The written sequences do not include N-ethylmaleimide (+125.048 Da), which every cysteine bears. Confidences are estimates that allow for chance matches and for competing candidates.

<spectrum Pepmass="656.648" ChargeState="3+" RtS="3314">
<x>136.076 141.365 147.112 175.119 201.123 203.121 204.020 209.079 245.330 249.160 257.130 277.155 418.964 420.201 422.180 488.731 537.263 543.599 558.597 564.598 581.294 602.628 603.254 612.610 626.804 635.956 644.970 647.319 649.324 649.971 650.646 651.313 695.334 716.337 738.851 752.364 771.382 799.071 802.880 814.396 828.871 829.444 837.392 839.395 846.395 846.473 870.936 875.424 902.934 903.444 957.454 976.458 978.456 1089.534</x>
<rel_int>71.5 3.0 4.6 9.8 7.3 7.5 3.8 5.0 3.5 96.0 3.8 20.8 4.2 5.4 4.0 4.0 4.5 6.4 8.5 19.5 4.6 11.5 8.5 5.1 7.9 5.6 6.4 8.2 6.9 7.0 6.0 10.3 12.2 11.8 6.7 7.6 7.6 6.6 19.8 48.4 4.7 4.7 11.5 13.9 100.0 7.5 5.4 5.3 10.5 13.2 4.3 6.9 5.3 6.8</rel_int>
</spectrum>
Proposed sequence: YLSGASHYIHSGM(ox)HHVR, confident
Mods: oxidation on M13
Molecular formula: C86H126N28O24S
Measured neutral mass: 1966.922 Da
Stretches of unproven order: G4-A5, S6-H7, G12-V16
Peak labels: 136.08 imm(Y), 175.12 y1, 201.12 internal-LS, 249.16 a2, 277.16 b2, 420.20 y7^2+, 488.73 y8^2+, 564.60 y15^3+, 626.80 y10^2+, 650.65 p-H2O^3+, 716.34 b7, 738.85 y12^2+, 752.36 y6, 802.88 y14^2+, 814.40 y15-CH4SO^2+, 837.39 y15-H2O^2+, 839.40 y7, 846.40 y15^2+, 870.94 y16-CH4SO^2+, 902.93 y16^2+, 903.44 y16^2+ M+1, 976.46 y8, 1089.53 y9

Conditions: Sample species: Drosophila melanogaster. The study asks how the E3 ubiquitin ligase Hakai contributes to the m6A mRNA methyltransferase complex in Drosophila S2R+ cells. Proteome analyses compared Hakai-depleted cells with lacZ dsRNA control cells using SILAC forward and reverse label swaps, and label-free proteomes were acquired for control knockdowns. Conditions of this sample: strain: S2R+; material: cells; genotype: control knockdown (lacZ dsRNA). The protease used was trypsin. Spectra were acquired by HCD fragmentation; the instrument was Q Exactive Plus.